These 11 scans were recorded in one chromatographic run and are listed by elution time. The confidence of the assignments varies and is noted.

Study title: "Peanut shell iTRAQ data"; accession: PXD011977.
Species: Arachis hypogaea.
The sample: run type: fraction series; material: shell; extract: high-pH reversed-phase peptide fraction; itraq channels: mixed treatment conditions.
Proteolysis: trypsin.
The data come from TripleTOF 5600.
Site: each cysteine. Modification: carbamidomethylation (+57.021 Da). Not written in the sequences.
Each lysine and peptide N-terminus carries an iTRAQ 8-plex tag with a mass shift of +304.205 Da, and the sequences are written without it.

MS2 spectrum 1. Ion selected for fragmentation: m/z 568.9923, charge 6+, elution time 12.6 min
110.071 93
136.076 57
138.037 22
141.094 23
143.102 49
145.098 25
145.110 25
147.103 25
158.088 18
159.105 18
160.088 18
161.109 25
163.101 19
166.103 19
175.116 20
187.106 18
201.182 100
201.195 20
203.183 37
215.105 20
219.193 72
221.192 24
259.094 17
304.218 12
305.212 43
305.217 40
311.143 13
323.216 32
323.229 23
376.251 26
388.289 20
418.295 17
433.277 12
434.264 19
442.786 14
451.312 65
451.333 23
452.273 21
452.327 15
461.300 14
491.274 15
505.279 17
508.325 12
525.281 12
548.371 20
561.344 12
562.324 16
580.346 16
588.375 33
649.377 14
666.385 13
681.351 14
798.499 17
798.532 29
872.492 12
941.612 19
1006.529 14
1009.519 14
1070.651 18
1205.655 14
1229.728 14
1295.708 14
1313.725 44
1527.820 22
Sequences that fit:
1) FKGEQDVDVTNISHKPIHK (90%)
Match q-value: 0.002; Species: Arachis hypogaea; Residues whose order the peaks leave open: Q5-D6, V9-T10, N11-K15, P16-I17
Annotated peaks:
- 451.312: y(1)
- 588.375: y(2)
- 798.499: y(4)
- 561.344: y(9)+++
- 666.385: y(12)+++
- 452.273: b(1)
- 442.786: b(2)++
- 941.612: b(3)
- 1070.651: b(4)
- 1313.725: b(6)
- 1527.820: b(8)
- 1295.708: b(6)-H2O
- 110.071: H immonium
- 305.212: whole tag

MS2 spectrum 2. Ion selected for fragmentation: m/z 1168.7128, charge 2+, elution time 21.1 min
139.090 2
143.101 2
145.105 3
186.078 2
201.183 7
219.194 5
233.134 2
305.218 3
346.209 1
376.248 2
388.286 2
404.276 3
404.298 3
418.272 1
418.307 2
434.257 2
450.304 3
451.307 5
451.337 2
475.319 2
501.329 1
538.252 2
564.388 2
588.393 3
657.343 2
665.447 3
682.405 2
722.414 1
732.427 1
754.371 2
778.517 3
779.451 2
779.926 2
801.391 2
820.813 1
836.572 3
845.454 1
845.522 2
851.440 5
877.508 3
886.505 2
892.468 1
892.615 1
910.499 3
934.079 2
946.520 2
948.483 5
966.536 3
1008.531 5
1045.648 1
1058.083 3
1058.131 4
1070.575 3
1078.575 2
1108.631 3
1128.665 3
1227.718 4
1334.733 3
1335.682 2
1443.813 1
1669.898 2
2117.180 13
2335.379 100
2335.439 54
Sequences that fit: no reliable match

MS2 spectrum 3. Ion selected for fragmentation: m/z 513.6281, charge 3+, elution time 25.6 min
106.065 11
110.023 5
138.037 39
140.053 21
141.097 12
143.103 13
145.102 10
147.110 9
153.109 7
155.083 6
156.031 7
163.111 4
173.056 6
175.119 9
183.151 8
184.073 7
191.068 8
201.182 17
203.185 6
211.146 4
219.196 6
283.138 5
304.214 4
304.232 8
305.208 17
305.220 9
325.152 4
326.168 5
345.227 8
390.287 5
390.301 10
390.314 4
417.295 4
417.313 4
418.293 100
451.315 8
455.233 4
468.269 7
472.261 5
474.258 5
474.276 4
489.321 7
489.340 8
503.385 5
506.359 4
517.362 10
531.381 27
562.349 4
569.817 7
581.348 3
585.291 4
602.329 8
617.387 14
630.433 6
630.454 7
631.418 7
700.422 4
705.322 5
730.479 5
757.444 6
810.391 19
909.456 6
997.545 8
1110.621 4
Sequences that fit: no peptide assigned

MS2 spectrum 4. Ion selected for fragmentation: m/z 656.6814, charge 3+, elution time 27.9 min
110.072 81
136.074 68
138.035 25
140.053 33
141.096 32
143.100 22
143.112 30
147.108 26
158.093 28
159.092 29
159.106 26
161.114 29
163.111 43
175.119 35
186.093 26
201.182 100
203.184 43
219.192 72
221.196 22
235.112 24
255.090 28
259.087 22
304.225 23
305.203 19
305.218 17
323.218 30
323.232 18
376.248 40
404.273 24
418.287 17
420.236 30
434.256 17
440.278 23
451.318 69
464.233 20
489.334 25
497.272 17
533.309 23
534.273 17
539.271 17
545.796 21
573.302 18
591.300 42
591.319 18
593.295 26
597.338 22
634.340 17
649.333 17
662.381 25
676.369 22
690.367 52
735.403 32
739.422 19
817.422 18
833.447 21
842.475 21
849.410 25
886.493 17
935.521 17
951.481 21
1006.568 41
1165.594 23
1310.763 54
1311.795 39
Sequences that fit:
1) DNGVITITDTGIGMTR (90%)
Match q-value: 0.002; Residues whose order the peaks leave open: T6-T10, G11-I12, G13-T15
Annotated peaks:
- 175.119: y(1)
- 464.233: y(4)
- 634.340: y(6)
- 1165.594: y(11)
- 420.236: b(1)
- 534.273: b(2)
- 591.300: b(3)
- 690.367: b(4)
- 158.093: y(1)-NH3
- 573.302: b(3)-H2O
- 886.493: b(6)-H2O

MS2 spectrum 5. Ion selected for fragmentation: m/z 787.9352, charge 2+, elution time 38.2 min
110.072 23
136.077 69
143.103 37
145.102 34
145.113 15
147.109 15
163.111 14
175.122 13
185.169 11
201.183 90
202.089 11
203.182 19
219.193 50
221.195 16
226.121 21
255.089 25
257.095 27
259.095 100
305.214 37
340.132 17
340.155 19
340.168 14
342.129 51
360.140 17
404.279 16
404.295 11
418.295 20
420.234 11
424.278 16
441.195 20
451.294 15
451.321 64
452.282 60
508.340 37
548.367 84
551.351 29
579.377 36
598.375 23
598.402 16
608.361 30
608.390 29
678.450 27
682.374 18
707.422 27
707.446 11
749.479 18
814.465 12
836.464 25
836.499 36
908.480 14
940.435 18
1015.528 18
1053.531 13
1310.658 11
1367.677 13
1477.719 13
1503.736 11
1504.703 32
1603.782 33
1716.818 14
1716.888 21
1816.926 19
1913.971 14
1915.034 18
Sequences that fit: unassigned

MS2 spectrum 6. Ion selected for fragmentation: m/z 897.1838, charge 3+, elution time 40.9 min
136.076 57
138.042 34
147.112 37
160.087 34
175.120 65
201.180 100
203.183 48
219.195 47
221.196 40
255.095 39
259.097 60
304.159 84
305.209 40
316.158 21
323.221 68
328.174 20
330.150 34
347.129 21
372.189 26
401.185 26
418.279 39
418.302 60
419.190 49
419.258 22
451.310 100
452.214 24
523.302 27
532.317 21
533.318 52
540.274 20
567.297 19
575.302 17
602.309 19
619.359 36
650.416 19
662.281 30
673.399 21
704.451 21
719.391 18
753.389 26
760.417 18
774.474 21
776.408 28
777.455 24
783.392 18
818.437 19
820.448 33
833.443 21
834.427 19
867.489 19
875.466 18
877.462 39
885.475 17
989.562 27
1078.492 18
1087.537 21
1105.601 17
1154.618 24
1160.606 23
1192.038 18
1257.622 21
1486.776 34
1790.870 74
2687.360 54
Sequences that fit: no confident match

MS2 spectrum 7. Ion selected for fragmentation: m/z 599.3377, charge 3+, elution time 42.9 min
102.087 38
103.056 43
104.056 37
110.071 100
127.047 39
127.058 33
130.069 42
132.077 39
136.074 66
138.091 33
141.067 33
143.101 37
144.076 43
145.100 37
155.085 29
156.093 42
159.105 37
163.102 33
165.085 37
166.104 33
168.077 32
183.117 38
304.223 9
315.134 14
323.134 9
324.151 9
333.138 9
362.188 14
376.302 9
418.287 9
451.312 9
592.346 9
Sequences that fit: no peptide assigned

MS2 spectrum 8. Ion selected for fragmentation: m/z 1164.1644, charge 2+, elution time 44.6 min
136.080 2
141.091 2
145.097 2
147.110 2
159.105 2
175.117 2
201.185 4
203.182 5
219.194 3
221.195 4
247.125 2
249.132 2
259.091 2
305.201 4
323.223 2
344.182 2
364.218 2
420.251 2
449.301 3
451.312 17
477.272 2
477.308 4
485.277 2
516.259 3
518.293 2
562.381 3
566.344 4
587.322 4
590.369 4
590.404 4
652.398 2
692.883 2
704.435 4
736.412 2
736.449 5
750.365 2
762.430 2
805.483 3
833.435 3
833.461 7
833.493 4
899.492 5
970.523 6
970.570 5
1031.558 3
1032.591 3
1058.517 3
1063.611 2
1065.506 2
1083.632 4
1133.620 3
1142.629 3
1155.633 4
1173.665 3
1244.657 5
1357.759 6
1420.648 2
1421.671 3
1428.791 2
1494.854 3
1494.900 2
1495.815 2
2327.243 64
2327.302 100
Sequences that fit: not identified

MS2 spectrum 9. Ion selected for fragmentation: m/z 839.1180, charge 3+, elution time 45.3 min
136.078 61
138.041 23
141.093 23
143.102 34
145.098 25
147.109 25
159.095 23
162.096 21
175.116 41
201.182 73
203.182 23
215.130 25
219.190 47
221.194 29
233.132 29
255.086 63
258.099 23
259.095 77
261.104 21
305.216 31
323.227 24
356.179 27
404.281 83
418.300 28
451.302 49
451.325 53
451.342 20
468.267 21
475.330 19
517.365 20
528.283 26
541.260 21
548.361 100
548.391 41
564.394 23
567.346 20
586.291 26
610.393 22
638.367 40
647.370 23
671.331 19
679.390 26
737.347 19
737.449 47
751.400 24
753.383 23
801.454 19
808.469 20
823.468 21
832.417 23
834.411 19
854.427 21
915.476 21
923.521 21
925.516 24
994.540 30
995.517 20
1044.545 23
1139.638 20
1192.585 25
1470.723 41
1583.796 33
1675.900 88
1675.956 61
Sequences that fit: not identified

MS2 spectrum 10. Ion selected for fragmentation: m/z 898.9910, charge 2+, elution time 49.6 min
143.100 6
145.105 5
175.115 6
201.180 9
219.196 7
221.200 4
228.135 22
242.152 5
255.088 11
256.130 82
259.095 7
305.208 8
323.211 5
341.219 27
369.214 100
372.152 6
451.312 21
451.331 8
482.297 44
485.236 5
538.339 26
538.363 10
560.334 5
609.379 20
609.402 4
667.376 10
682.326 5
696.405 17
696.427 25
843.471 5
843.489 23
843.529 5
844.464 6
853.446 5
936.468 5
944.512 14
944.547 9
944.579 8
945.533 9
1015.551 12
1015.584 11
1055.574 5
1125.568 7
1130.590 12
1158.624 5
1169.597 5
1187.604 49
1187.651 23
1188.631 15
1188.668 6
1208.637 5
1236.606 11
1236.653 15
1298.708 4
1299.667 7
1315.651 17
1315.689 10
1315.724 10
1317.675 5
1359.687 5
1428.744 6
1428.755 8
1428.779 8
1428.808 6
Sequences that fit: no confident match

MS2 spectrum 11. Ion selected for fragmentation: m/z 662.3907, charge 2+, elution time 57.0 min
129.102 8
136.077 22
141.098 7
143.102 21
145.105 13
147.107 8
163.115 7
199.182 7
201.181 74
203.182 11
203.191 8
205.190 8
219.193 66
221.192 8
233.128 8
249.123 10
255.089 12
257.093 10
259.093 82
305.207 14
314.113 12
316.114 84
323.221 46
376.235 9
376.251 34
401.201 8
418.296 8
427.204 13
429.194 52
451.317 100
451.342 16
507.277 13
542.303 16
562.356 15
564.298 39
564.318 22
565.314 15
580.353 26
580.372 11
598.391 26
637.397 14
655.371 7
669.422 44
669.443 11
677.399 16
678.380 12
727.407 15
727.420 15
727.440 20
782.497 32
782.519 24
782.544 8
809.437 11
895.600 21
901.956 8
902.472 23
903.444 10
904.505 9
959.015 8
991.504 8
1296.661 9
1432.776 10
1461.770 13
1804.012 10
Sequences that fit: not identified